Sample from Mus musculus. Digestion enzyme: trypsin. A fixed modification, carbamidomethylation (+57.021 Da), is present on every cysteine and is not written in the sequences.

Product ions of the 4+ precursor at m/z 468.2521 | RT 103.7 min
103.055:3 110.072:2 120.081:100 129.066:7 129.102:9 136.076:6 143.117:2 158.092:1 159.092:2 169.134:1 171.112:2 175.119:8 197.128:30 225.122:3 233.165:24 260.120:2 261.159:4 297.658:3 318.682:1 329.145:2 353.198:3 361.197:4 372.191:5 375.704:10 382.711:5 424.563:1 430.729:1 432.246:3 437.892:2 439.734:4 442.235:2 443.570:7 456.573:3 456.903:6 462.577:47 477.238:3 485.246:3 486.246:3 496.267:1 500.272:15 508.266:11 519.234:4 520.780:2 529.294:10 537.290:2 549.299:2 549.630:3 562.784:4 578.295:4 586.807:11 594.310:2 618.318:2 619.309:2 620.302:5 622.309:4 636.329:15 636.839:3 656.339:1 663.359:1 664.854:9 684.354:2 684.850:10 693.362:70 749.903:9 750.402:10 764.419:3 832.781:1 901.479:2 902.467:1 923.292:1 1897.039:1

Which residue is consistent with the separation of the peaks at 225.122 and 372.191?
That is a gap of 147.069, so it matches phenylalanine (F) (residue mass 147.068).

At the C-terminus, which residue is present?
Arginine, i.e. R.

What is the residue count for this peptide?
15 residues.

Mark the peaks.
175.12 y_1 +R | 361.20 y_2 +W | 508.27 y_3 +F | 636.33 y_4 +Q | 764.42 y_5 +K | 382.71 y_5 2+ | 901.48 y_6 +H | 529.29 y_7 2+ +R | 353.20 y_7 3+ | 586.81 y_8 2+ +D | 424.56 y_9 3+ +V | 664.85 y_10 2+ +G | 443.57 y_10 3+ | 693.36 y_11 2+ +G | 462.58 y_11 3+ | 749.90 y_12 2+ +L | 500.27 y_12 3+ | 549.30 y_13 3+ +F | 225.12 b_2 +(pyro)-QI | 372.19 b_3 +F | 158.09 y_1-NH3 | 618.32 y_4-H2O | 520.78 y_7-NH3 2+ | 578.30 y_8-NH3 2+ | 656.34 y_10-NH3 2+ | 684.35 y_11-H2O 2+ | 684.85 y_11-NH3 2+ | 197.13 a_2 | 143.12 int(LG-CO) | 171.11 int(LG) | 233.17 int(IF-CO) | 261.16 int(IF) | 329.15 int(GGVD) | 537.29 int(DRHK) | 110.07 immonium H | 120.08 immonium F | 159.09 immonium W | 549.63 y_13 3+ iso1 | 750.40 y_12 2+ iso1

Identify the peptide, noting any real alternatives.
(pyro)-QIFLGGVDRHKQFWR (confidence 99%)

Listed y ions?
y1, y2, y3, y4, y5, y6, y7, y8, y9, y10, y11, y12 and y13.

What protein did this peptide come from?
ADP/ATP translocase 1 (Slc25a4, P48962), residues 97 to 111.